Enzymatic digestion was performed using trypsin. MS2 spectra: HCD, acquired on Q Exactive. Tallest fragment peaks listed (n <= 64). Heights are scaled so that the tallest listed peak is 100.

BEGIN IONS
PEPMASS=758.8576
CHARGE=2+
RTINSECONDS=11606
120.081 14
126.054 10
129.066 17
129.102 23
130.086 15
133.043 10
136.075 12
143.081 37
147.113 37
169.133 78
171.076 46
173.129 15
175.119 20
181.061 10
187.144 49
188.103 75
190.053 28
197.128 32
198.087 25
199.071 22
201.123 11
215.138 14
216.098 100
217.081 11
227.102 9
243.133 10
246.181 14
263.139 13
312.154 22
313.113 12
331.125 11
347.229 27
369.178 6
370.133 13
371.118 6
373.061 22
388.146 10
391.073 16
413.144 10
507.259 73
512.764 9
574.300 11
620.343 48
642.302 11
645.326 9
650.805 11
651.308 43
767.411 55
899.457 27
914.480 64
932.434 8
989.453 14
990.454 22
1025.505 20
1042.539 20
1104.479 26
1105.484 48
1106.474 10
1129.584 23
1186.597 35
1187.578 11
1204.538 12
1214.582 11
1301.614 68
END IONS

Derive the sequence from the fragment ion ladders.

Precursor m/z 758.8576, charge 2+, neutral mass 1515.701 Da.

y-ion ladder, read starting at the C-terminus, from H2O plus a proton (19.018):
y1 147.113: +128.095 = K
y2 246.181: +99.068 = V
y3 347.229: +101.048 = T
y4 507.259: +160.030 = C(+57.02)
y5 620.343: +113.084 = L/I
y6 767.411: +147.068 = F
y7 914.480: +147.069 = F
y8 1042.539: +128.059 = Q
y10 1186.597: +144.058 = a gap consistent with G + S
y11 1301.614: +115.017 = tentatively D
How far from the last y ion to MH+? 215.09 = a gap consistent with N + T, or Q + S

Here is the b series, read from the N-terminus and starting from a proton (1.007):
b2 216.098: +215.091 = a gap consistent with N + T, or Q + S
b3 331.125: +115.027 = tentatively D
b4 388.146: +57.021 = G

The complement of y 1042.539 lies 87.03 from b 388.146: S

Putting the steps together: {215.091}{115.027}GSQFFLC[+57.0215]TVK. This is not a full sequence. I and L are not distinguished.

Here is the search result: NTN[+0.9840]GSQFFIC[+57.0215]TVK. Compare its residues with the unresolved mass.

NT accounts for the 215.091 gap (calc. 215.091).
N[+0.9840] accounts for the 115.027 gap (calc. 115.027).
Its calculated mass is 1515.703 Da, and the precursor gives 1515.701.

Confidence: firm, 99%
What each peak is: {"147.113": "y1", "246.181": "y2", "347.229": "y3", "507.259": "y4", "620.343": "y5", "767.411": "y6", "914.480": "y7", "1042.539": "y8", "1186.597": "y10", "1301.614": "y11", "651.308": "y11++", "216.098": "b2", "331.125": "b3", "388.146": "b4", "129.102": "y1-H2O", "130.086": "y1-NH3", "1025.505": "y8-NH3", "512.764": "y8-H2O++", "642.302": "y11-H2O++", "198.087": "b2-H2O", "199.071": "b2-NH3", "313.113": "b3-H2O", "370.133": "b4-H2O", "371.118": "b4-NH3", "188.103": "a2", "173.129": "int(TV-CO)", "201.123": "int(TV)", "217.081": "int(TN[+0.9840])", "120.081": "immonium F", "133.043": "immonium C(cam)"}